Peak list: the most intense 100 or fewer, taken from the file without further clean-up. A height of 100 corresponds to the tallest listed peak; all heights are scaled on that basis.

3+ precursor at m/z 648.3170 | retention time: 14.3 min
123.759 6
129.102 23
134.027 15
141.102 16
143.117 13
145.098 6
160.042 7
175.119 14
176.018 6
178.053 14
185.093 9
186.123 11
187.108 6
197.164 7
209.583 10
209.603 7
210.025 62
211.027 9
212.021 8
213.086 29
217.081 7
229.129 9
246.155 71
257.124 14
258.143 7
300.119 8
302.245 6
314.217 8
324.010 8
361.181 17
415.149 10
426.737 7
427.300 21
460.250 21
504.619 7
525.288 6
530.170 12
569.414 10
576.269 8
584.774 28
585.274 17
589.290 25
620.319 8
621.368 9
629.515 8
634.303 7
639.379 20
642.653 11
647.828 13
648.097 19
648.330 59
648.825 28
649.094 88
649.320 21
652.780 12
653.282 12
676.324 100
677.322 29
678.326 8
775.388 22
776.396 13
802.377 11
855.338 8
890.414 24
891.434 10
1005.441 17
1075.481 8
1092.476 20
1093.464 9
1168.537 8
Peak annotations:
175.12  y1+ +R
246.16  y2+ +A
361.18  y3+ +D
460.25  y4+ +V
589.29  y5+ +E
676.32  y6+ +S
775.39  y7+ +V
890.41  y8+ +D
1005.44  y9+ +D
1092.48  y10+ +S
652.78  y12++ +PD
186.12  b1+ +(+57.02)-K
314.22  b2+ +K
427.30  b3+ +I
639.38  b5+ +PD
1168.54  b10+
584.77  b10++
634.30  b11++ +V
229.13  y2-NH3+
621.37  b5-H2O+
576.27  b10-NH3++
185.09  internal PD-CO
187.11  internal VS
213.09  internal PD
217.08  internal SE
300.12  internal PDS
530.17  internal PDSDD
585.27  b10++ isotope
653.28  y12++ isotope
677.32  y6+ isotope
678.33  y6+ 2nd isotope
776.40  y7+ isotope
Leading candidate: (+57.02)-KKIPDPDSDDVSEVDAR (0.90)
Elemental formula: C80H131N23O33 | Precursor mass error: +0.6 ppm | Explained intensity: 51% | Bond coverage: 14 of 16 | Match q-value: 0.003 | Source protein: SWI/SNF-related matrix-associated actin-dependent regulator of chromatin subfamily A member 4 (Smarca4, Q3TKT4) | Organism: Mus musculus | Residues the ladder does not order: P4-D5, P6-D7

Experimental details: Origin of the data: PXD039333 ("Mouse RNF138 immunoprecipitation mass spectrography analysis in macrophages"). The sample derives from Mus musculus. The study asks how the E3 ubiquitin ligase RNF138 negatively regulates the inflammatory innate response in macrophages, looking for its interaction partners such as SMARCC1. RNF138 co-immunoprecipitates from mouse RAW264.7 macrophage cells were analysed in three replicates by mass spectrometry. Experimental condition: strain: RAW264.7; material: macrophage cells; extract: co-immunoprecipitate, in-gel tryptic digest. Digestion of the proteins employed trypsin. Instrument used: Q Exactive HF. Fragmentation used: HCD.